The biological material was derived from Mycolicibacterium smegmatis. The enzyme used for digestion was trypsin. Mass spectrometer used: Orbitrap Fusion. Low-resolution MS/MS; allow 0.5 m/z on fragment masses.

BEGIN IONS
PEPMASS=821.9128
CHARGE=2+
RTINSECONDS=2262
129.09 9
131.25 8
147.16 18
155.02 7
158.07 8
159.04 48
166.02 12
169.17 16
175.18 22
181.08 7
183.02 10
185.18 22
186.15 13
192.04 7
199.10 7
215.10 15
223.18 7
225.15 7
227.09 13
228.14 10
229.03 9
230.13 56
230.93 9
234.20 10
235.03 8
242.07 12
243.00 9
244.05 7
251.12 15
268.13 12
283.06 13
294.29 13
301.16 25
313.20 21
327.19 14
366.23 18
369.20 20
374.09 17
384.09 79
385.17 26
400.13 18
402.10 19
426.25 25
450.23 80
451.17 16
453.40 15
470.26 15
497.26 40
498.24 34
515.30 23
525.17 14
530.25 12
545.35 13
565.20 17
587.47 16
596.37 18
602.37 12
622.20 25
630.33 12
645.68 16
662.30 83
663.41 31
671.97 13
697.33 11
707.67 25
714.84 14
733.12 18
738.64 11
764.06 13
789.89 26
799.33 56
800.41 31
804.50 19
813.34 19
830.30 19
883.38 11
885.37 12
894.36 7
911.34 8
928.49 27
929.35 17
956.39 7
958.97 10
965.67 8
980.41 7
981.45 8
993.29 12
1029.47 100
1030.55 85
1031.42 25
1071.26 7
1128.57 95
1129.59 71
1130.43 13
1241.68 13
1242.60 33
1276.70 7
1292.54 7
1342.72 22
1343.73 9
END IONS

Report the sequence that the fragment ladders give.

Precursor (2+) at m/z 821.9128: neutral mass 1641.811 Da.

Series: y; read from: C-terminus; start: water plus a proton (19.018):
y1 175.18: +156.16 = R
y3 450.23: +275.05 = a gap (could be C(+57.02) + D, or F + K/Q, or K/Q + M(+15.99), in either order)
y4 565.20: +114.97 = D
y5 662.30: +97.10 = P
y6 799.33: +137.03 = H
y7 928.49: +129.16 = E
y8 1029.47: +100.98 = T
y9 1128.57: +99.10 = V
y10 1241.68: +113.11 = L/I
y11 1342.72: +101.04 = T
Last y -> MH+ (whole peptide): 300.10 = a gap (could be H + Y, or N + W, in either order)

Starting from a proton (1.007), the b series reads from the N-terminus:
b2 159.04: +158.03 = a gap (could be A + S, or G + T, in either order)
b3 230.13: +71.09 = A
b4 301.16: +71.03 = A
b5 402.10: +100.94 = T
b6 515.30: +113.20 = L/I
b? 981.45: +466.15 = a gap, left open

Result: [gap 158.03]AATLVTEHPD[gap 275.05]R, incomplete where a mass is shown. Leu and Ile weigh the same, so both are written L.

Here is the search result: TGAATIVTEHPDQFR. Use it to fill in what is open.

The gap of 158.03 is TG, calculated 158.069.
The gap of 275.05 is QF, calculated 275.127.
Peptide mass: 1641.811 Da (calculated).

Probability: 0.99
Fragment annotation: 131.25 (a2); 158.07 (y1-NH3); 159.04 (b2); 175.18 (y1); 230.13 (b3); 283.06 (b4-H2O); 301.16 (b4); 402.10 (b5); 450.23 (y3); 451.17 (y3 iso1); 497.26 (b6-H2O); 515.30 (b6); 565.20 (y4); 596.37 (b7-H2O); 662.30 (y5); 663.41 (y5 iso1); 671.97 (y11++); 697.33 (b8-H2O); 799.33 (y6); 800.41 (y6 iso1); 911.34 (y7-NH3); 928.49 (y7); 929.35 (y7 iso1); 981.45 (b10); 1029.47 (y8); 1128.57 (y9); 1129.59 (y9 iso1); 1241.68 (y10); 1342.72 (y11); 1343.73 (y11 iso1)